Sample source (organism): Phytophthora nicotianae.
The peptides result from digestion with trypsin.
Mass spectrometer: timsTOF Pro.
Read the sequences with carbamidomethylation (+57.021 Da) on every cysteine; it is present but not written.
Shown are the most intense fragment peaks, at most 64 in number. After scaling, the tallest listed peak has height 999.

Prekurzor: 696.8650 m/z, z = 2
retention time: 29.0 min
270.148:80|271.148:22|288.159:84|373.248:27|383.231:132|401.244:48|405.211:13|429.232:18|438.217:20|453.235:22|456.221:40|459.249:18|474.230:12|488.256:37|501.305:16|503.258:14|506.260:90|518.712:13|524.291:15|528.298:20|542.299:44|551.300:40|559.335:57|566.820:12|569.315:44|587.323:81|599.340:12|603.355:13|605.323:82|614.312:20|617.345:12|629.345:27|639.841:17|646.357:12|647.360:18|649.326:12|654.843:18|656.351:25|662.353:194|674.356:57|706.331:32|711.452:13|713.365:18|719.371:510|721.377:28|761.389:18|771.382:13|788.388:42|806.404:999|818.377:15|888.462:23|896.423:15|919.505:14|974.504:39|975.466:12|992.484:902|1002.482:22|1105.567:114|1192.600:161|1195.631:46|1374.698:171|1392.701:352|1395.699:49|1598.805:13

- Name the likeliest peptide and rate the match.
  SLSLWSGGVTTER (prob. 99%)

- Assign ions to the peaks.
  270.148 → b3-H2O
288.159 → b3
373.248 → a4
383.231 → b4-H2O
401.244 → b4
405.211 → y3
488.256 → y4-H2O
506.260 → y4
569.315 → b5-H2O
587.323 → b5
605.323 → y5
646.357 → a6
656.351 → b6-H2O
662.353 → y6
674.356 → b6
713.365 → b7-H2O
719.371 → y7
788.388 → b8
806.404 → y8
975.466 → y9-NH3
992.484 → y9
1105.567 → y10
1192.600 → y11

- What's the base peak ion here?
  The peak at m/z 806.404 belongs to y8, i.e. the last 8 residues (SGGVTTER), charge 1+.